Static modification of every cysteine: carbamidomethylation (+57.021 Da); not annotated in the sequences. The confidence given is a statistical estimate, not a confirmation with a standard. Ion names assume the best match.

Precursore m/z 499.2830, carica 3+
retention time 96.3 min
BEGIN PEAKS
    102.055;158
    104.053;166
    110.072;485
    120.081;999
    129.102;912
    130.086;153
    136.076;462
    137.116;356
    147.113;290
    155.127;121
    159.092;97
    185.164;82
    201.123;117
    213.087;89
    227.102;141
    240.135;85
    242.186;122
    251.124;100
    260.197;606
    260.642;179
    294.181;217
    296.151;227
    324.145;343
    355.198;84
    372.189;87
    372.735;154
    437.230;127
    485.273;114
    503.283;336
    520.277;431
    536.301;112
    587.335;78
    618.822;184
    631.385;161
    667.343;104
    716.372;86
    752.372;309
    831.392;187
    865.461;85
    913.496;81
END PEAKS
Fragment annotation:
| m/z | ion |
|---|---|
| 110.07 | imm. H |
| 129.10 | y1-H2O |
| 130.09 | y1-NH3 |
| 147.11 | y1 |
| 159.09 | imm. W |
| 201.12 | internal VT |
| 242.19 | y2-H2O |
| 260.20 | y2 |
| 296.15 | a2 |
| 324.15 | b2 |
| 372.19 | internal KGAD |
| 372.74 | y7++ |
| 437.23 | b3 |
| 485.27 | y5-H2O |
| 503.28 | y5 |
| 536.30 | b4 |
| 618.82 | b11++ |
| 752.37 | b6 |
| 865.46 | b7 |
Candidate: HWLVTDIKGADLK [99%]
Formula: C69H110N18O19; Monoisotopic mass: 1494.8195 Da; Error: +5.1 ppm; Intensity explained: 53%; Source protein: Phosphatidylethanolamine-binding protein 4 (PEBP4, Q96S96); Taxon: Homo sapiens; Measured neutral mass: 1494.827 Da; Order not fixed by the main ion series: H1-W2, T5-D6, G9-D11

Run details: Sample origin: Homo sapiens. FFPE tissue protein extraction, FASP digestion, SAX fractionation into 6 fractions, super-SILAC heavy-labelled spike-in standard; LC-MS/MS on Q Exactive. Sample conditions: material: prostate tissue, FFPE radical prostatectomy; extract: whole cell protein extract, FASP digest; method: super-SILAC spike-in, SAX fractionation, Q Exactive. The enzyme used for digestion was trypsin. How were the ions fragmented? By HCD.